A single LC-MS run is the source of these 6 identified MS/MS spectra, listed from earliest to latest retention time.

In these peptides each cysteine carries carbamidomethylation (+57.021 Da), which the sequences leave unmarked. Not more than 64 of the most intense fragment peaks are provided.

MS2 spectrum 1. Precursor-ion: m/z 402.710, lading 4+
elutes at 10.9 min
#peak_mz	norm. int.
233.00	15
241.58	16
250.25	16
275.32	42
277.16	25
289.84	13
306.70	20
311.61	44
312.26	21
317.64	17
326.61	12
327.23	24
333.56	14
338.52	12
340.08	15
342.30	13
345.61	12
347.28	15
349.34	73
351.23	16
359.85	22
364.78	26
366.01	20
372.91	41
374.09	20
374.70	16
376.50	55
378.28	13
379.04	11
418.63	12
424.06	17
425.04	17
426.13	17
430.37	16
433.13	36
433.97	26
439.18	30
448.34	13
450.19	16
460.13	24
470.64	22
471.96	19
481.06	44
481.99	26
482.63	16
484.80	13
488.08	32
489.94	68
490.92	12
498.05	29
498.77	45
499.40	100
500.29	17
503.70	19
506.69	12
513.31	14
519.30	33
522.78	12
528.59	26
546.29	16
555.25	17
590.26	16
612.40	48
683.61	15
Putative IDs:
* RTHSAGTSPTISHQK [99%]
Ions assigned: 499.40 (y4), 376.50 (y11³⁺), 612.40 (y5), 498.77 (b10²⁺), 275.32 (y2), 488.08 (b14³⁺), 528.59 (y10²⁺), 500.29 (y4+i), 448.34 (b9²⁺)

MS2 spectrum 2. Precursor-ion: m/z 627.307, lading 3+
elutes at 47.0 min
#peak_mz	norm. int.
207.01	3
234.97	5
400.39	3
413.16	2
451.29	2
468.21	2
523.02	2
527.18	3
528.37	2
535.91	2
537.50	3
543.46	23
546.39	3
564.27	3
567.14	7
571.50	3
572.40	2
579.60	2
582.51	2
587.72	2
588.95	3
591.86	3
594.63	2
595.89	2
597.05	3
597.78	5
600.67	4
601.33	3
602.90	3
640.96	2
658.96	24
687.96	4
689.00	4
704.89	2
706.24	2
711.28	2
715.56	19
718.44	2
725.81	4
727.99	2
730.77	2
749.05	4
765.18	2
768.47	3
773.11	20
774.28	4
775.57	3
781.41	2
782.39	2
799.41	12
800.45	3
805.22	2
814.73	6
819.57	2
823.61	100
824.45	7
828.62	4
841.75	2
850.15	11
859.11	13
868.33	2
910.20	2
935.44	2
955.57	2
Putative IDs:
* YATDISSSQKPSFSFSK [99%]
Ions assigned: 823.61 (y15²⁺), 658.96 (y12²⁺), 543.46 (y15-H2O³⁺), 773.11 (y14²⁺), 715.56 (y13²⁺), 859.11 (y16²⁺), 799.41 (y7), 850.15 (y16-H2O²⁺), 800.45 (y7+i), 564.27 (b5), 935.44 (b9-H2O)

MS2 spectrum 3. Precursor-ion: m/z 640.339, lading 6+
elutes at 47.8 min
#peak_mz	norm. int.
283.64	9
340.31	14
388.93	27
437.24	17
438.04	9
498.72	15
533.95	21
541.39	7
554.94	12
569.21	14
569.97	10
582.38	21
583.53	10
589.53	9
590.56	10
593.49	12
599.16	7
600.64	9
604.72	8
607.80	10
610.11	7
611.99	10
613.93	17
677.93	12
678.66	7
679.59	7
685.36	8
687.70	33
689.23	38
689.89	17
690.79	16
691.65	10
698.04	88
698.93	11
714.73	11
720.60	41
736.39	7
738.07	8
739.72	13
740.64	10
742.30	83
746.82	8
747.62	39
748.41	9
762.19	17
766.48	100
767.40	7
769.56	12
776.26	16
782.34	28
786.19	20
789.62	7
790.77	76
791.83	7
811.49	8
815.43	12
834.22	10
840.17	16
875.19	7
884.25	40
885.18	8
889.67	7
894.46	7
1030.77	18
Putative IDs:
* TNRPLPPPPSQRPAEQPPVVGQVQEAPSIGLNNSHK [90%]
Ions assigned: 698.04 (y13²⁺), 720.60 (b20³⁺), 884.25 (b16²⁺), 747.62 (y14²⁺), 687.70 (b19³⁺), 782.34 (b22³⁺), 388.93 (b7²⁺), 582.38 (b5), 533.95 (y10²⁺), 1030.77 (b19²⁺), 437.24 (b8²⁺), 840.17 (y16²⁺), 340.31 (b6²⁺), 593.49 (b11²⁺), 769.56 (y7), 583.53 (b5+i), 679.59 (b6), 599.16 (y5), 889.67 (y17²⁺)

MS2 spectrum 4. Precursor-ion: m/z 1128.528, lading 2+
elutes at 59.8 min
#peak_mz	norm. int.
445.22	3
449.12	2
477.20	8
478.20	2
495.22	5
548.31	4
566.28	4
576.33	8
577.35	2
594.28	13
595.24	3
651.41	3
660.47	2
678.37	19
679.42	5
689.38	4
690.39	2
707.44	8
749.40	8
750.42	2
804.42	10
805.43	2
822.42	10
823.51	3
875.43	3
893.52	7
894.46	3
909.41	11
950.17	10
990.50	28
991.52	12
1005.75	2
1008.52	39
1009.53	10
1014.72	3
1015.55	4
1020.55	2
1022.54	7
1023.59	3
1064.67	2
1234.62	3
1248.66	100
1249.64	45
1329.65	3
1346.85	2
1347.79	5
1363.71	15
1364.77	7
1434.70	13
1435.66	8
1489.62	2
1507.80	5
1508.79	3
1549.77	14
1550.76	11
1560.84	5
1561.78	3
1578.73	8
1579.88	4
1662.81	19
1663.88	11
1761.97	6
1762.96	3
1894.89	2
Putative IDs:
* EVEHVLDADPELCAPFAESK [99%]
Ions assigned: 1248.66 (y11), 1249.64 (y11+i), 1008.52 (b9), 990.50 (b9-H2O), 1662.81 (y15), 678.37 (y6), 1363.71 (y12), 1549.77 (y14), 1434.70 (y13), 594.28 (b5), 991.52 (b9-H2O+i), 1663.88 (y15+i), 909.41 (y8), 1550.76 (y14+i), 1009.53 (b9+i), 822.42 (b7), 950.17 (y17²⁺), 804.42 (b7-H2O), 1435.66 (y13+i), 1578.73 (b14), 576.33 (b5-H2O), 707.44 (b6), 477.20 (b4-H2O), 749.40 (y7), 893.52 (b8), 1022.54 (y9), 1364.77 (y12+i), 1761.97 (y16), 1507.80 (b13), 1347.79 (b12), 495.22 (b4), 1560.84 (b14-H2O), 689.38 (b6-H2O), 566.28 (a5), 1579.88 (b14+i), 1014.72 (y18²⁺), 1234.62 (b11), 1508.79 (b13+i), 875.43 (b8-H2O), 1561.78 (b14-H2O+i), 1329.65 (b12-H2O), 1023.59 (y9+i), 595.24 (b5+i), 1762.96 (y16+i), 823.51 (b7+i), 894.46 (b8+i), 660.47 (y6-H2O), 1489.62 (b13-H2O), 750.42 (y7+i), 577.35 (b5-H2O+i)

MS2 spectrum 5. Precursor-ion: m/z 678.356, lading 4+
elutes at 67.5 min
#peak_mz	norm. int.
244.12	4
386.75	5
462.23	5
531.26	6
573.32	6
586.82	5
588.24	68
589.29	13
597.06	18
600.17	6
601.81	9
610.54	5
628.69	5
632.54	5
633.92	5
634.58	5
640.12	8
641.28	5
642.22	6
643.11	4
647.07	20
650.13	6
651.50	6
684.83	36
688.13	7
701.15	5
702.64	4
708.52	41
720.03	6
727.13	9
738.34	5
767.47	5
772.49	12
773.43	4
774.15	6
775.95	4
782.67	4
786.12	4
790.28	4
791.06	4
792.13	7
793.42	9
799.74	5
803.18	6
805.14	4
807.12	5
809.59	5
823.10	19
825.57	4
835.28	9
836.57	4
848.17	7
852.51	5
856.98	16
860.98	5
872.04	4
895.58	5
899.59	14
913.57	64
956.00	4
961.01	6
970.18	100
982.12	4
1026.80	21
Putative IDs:
* VGFVGLDPGAPDSTRDGALLIAGSEAPK [90%]
Ions assigned: 970.18 (b20²⁺), 588.24 (y6), 913.57 (b10 or b19²⁺), 1026.80 (b21²⁺), 856.98 (b18²⁺), 899.59 (y18²⁺), 589.29 (y6+i), 772.49 (y8), 531.26 (y5), 573.32 (b6), 244.12 (y2), 773.43 (y8+i)

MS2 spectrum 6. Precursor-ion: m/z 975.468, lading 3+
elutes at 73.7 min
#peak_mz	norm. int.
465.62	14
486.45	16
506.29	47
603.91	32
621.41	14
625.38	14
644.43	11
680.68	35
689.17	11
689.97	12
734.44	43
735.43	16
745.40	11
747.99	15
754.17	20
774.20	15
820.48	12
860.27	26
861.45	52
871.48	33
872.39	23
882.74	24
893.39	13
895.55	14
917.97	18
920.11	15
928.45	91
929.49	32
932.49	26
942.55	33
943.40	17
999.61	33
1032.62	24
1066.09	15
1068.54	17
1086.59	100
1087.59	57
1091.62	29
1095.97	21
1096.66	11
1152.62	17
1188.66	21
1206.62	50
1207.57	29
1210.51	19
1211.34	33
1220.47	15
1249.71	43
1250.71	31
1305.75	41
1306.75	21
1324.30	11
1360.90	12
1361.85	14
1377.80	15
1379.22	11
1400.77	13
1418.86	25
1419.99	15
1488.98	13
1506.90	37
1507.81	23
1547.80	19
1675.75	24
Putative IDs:
* ESLRPYDVMDVIEQYSAGHLDMLSR [99%]
Ions assigned: 1086.59 (y10), 928.45 (y8), 1087.59 (y10+i), 861.45 (b7), 1206.62 (b10), 506.29 (y4), 1249.71 (y11), 734.44 (y6), 1305.75 (b11), 1506.90 (y13), 942.55 (b8-H2O), 999.61 (y9), 871.48 (y7), 929.49 (y8+i), 603.91 (b10²⁺), 1250.71 (y11+i), 1091.62 (b9), 1207.57 (b10+i), 932.49 (y24³⁺ or a8), 860.27 (y15²⁺), 1418.86 (b12), 1675.75 (b14), 1032.62 (y18²⁺), 872.39 (y7+i), 1507.81 (y13+i), 1095.97 (b19²⁺), 1306.75 (b11+i), 1188.66 (b10-H2O), 754.17 (y13²⁺), 1547.80 (b13), 1068.54 (y10-H2O), 1152.62 (b20²⁺), 943.40 (b8-H2O+i), 735.43 (y6+i), 486.45 (b4), 1220.47 (y21²⁺), 1419.99 (b12+i), 920.11 (b15²⁺), 1377.80 (y12), 625.38 (y11²⁺), 621.41 (y5), 1400.77 (b12-H2O)

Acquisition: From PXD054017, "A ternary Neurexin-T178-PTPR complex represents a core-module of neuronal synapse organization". Species listed for the study: Mus musculus and Rattus norvegicus. Experimental condition: material: brain membrane fraction; treatment: affinity purification with anti-NRX1A; method: Orbitrap Elite, CID top10. Peptides were generated by digestion with trypsin. The method of fragmentation was CID. Fragment m/z values are accurate only to about 0.5.